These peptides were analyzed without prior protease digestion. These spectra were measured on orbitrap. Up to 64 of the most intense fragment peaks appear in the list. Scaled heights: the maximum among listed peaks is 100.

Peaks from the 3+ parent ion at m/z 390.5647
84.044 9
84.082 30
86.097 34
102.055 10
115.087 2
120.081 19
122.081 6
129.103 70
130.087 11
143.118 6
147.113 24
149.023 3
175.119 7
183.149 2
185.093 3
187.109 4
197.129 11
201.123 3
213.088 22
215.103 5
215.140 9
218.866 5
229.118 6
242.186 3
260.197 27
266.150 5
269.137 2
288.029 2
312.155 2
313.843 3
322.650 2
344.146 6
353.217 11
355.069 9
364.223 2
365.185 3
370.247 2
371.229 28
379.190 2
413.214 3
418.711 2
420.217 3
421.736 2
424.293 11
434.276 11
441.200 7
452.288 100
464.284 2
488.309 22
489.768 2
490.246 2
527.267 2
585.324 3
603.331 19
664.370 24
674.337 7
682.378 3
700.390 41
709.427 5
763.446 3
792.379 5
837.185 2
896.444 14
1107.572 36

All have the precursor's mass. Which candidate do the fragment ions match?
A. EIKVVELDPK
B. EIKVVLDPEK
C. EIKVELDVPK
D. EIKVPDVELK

Chosen: D (EIKVPDVELK). Ion matches (b and y): 4 for A, 5 for B, 4 for C and 8 for D.

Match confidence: confident
Annotated peaks:
452.288 b4-H2O
129.103 y1-H2O
700.390 y6
86.097 immonium L/I
84.082 immonium K-NH3
371.229 b3
260.197 y2
147.113 y1
664.370 b6-H2O
213.088 internal PD
488.309 y4
603.331 y5
130.087 y1-NH3
197.129 internal VP
353.217 b3-H2O
102.055 a1
84.044 immonium E-H2O
215.140 a2
441.200 internal PDVE
344.146 internal DVE
229.118 internal VE
215.103 internal DV
187.109 internal DV-CO
242.186 y2-H2O
185.093 internal PD-CO
585.324 y5-H2O
682.378 b6
201.123 internal VE-CO
312.155 internal VPD
464.284 y8++